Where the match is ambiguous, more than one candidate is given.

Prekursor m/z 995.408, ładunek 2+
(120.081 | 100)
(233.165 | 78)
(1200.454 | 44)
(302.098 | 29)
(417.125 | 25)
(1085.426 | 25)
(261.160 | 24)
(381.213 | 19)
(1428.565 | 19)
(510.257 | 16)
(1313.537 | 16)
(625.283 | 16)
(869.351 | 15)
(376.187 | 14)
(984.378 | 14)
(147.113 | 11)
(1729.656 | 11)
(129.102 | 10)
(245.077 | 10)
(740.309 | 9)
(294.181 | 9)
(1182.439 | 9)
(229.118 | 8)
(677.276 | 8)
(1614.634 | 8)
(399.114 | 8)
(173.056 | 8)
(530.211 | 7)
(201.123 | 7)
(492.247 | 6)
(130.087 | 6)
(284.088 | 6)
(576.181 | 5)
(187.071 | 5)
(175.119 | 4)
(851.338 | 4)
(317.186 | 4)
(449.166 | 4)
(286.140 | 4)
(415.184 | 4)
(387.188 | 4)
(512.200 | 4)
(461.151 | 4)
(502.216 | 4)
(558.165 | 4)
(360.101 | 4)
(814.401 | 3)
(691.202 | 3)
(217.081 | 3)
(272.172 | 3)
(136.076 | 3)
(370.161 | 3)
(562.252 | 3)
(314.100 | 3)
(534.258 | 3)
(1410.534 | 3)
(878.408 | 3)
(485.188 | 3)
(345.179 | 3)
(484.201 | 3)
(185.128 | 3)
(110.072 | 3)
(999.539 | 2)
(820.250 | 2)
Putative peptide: FLDGEDIDTDEN(+0.98)DESFK
Posterior probability: 99%
Alternative assignments: none in contention
Modifications: deamidation on N12; Monoisotopic mass: 1988.8011 Da; Explained intensity: 87%; Cleavages seen: 14 of 16; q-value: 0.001; Observed mass: 1988.801 Da
Fragment annotation: 120.08 -> imm F | 129.10 -> y1-H2O | 130.09 -> y1-NH3 | 147.11 -> y1 | 173.06 -> internal-DG | 187.07 -> internal-GE | 201.12 -> internal-LD-CO | 217.08 -> internal-DT | 229.12 -> internal-LD | 233.17 -> a2 | 245.08 -> internal-ED | 261.16 -> b2 | 284.09 -> internal-DGE-H2O | 286.14 -> internal-LDG | 294.18 -> y2 | 302.10 -> internal-DGE | 360.10 -> internal-DEN(+0.98) | 376.19 -> b3 | 381.21 -> y3 | 415.18 -> internal-LDGE | 417.13 -> internal-DGED | 461.15 -> internal-DTDE | 492.25 -> y4-H2O | 510.26 -> y4 | 534.26 -> a5 | 562.25 -> b5 | 625.28 -> y5 | 677.28 -> b6 | 740.31 -> y6 | 851.34 -> y7-H2O | 869.35 -> y7 | 984.38 -> y8 | 1085.43 -> y9 | 1182.44 -> y10-H2O | 1200.45 -> y10 | 1313.54 -> y11 | 1428.57 -> y12 | 1614.63 -> y14 | 1729.66 -> y15

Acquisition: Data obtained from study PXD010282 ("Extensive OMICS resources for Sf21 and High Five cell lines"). The study's record names Spodoptera frugiperda and Trichoplusia ni. Sample details: strain: Sf21; material: cells; extract: tryptic peptides, high pH reversed-phase prefractionated; method: MaxQuant Andromeda peak list, HCD FTMS. Protein cleavage by trypsin. The peak lists were processed by MaxQuant, which moves fragments of known charge to their 1+ m/z.